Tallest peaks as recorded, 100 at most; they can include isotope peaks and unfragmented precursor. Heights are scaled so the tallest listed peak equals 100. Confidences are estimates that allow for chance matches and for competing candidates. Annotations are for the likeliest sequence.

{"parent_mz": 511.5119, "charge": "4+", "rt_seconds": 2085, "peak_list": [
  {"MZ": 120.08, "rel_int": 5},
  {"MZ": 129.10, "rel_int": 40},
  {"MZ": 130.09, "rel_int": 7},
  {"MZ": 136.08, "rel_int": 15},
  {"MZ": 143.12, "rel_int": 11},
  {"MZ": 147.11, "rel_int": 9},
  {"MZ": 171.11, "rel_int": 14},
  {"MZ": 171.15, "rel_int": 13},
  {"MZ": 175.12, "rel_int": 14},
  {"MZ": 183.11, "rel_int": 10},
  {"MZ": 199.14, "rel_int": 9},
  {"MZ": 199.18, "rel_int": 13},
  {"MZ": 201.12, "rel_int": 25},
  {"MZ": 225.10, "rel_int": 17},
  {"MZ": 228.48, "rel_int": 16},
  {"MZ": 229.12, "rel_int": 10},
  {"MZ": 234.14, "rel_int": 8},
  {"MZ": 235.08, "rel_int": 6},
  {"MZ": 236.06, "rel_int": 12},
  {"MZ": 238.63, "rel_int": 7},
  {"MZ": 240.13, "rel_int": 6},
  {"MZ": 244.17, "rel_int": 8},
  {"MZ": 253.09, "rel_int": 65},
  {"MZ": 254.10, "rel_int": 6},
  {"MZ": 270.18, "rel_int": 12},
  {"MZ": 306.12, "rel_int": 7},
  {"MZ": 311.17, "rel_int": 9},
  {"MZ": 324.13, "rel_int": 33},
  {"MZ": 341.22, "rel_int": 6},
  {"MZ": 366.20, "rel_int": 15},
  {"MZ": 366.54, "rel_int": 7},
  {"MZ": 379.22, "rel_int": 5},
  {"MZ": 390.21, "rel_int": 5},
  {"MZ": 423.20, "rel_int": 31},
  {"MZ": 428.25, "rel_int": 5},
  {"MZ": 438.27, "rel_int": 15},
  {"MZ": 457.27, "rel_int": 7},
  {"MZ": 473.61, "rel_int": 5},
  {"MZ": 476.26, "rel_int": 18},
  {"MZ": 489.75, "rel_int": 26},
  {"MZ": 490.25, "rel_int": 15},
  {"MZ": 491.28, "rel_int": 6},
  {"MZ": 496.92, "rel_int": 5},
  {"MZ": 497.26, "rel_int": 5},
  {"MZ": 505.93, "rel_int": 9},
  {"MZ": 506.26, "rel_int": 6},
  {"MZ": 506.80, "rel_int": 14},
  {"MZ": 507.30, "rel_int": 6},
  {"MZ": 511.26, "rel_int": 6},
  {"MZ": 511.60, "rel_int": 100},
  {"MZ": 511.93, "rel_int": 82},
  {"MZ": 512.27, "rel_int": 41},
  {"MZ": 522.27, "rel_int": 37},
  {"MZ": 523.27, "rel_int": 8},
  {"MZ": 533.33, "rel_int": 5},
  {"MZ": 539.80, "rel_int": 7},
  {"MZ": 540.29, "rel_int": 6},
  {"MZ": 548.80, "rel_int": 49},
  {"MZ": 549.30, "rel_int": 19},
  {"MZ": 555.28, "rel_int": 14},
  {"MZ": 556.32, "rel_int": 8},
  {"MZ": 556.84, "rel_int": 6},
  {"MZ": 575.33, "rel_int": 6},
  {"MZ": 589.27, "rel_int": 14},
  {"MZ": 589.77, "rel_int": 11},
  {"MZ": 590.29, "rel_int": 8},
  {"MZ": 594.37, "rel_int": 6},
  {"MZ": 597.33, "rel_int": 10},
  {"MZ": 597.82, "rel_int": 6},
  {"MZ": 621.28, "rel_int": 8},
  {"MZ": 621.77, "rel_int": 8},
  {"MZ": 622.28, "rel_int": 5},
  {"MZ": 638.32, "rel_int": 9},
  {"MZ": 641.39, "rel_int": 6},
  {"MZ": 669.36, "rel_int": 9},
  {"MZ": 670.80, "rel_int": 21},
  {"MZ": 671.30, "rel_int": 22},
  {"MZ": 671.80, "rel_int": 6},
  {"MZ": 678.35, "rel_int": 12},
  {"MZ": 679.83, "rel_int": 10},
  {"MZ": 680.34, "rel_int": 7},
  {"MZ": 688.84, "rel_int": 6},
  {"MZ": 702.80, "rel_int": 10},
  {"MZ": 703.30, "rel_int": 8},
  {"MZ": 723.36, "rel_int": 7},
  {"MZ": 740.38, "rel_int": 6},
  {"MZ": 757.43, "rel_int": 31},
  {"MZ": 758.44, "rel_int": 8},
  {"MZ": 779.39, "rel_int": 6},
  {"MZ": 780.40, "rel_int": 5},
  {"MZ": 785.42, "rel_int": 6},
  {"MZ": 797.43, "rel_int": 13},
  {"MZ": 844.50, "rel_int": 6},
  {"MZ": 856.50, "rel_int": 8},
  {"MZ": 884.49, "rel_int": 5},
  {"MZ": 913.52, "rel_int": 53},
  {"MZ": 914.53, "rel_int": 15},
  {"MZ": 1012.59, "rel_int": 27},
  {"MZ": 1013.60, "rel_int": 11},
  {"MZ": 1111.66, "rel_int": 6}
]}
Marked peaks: 147.11 y1 | 234.14 y2 | 723.36 y13++ | 229.12 b2 | 129.10 y1-H2O | 130.09 y1-NH3 | 638.32 b7-NH3 | 201.12 a2 | 136.08 immonium Y
Proposed sequence: LDLGAQGKGQGHQYELNSK
Posterior probability: 90%
Other possibilities: none found
Modified residues: none
Calculated monoisotopic mass: 2042.0181 Da
Matched intensity: 9%
Order taken from the database: L1-D2, L3-Q6, G7-N17
Likely co-fragmented peptide: DHAVVVGVYRPPPK, charge 3, m/z 511.96; its peaks: 244.17 y2 | 253.09 b2 | 324.13 b3 | 341.22 y3 | 423.20 b4 | 438.27 y4 | 522.27 b5 | 594.37 y5 | 678.35 b7 | 757.43 y6 | 856.50 y7 | 913.52 y8 | 1012.59 y9 | 1111.66 y10

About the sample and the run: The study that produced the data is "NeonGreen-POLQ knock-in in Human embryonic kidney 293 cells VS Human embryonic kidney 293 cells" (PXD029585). The biological source of the sample is Homo sapiens. Nuclear extracts (5 mg) immunoprecipitated with mNeonGreen-Trap magnetic agarose beads, on-bead trypsin/LysC digestion, C18 StageTip desalting; label-free nanoLC-MS/MS on Orbitrap Exploris 480. Enzyme used for proteolysis: trypsin. Instrument and fragmentation method: Orbitrap Exploris 480, HCD.